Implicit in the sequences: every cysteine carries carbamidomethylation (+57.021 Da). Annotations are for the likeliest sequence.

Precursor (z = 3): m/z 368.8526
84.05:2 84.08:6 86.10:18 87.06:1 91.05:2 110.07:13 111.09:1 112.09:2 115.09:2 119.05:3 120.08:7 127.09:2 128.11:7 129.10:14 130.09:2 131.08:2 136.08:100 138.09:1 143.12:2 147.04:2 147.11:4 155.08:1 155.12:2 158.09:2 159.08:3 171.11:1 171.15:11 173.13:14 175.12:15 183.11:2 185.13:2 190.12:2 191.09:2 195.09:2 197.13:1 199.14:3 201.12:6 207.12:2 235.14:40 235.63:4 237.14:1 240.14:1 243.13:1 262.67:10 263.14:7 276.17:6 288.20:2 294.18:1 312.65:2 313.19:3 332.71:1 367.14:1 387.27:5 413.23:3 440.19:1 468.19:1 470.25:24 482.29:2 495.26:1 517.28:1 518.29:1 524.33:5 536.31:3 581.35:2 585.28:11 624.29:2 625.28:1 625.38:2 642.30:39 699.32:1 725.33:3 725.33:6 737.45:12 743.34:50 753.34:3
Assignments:
ion	m/z
immonium H	110.07
immonium R-NH3	112.09
internal TG-CO	131.08
immonium Y	136.08
y1-NH3	158.09
internal TG	159.08
internal VV-CO	171.15
internal VT-CO	173.13
y1	175.12
internal VT-H2O	183.11
internal GH	195.09
internal VV	199.14
internal VT	201.12
y3 2+	207.12
a2	235.14
y4 2+	235.63
b2	263.14
y2	276.17
y6-H2O 2+	312.65
internal GDGH	367.14
y3	413.23
y4	470.25
y5	585.28
y6-H2O	624.29
y6-NH3	625.28
y6	642.30
y7-H2O	725.33
y7	743.34
First choice: YVVTGDGHTR (99%)
Modifications: none
Molecular formula: C47H73N15O16
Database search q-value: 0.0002
From protein: Gamma-glutamyl phosphate reductase (proA3, A0ABY3ZBM5)
Neutral mass: 1103.536 Da
Order not shown by the fragments: Y1-V2

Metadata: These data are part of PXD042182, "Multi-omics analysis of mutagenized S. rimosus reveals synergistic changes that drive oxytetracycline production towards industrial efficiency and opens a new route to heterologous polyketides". The sample is from Streptomyces rimosus subsp. rimosus. enzyme=trypsin. Spectra were acquired on Q Exactive HF. Note that fragments of known charge are reported as if singly charged.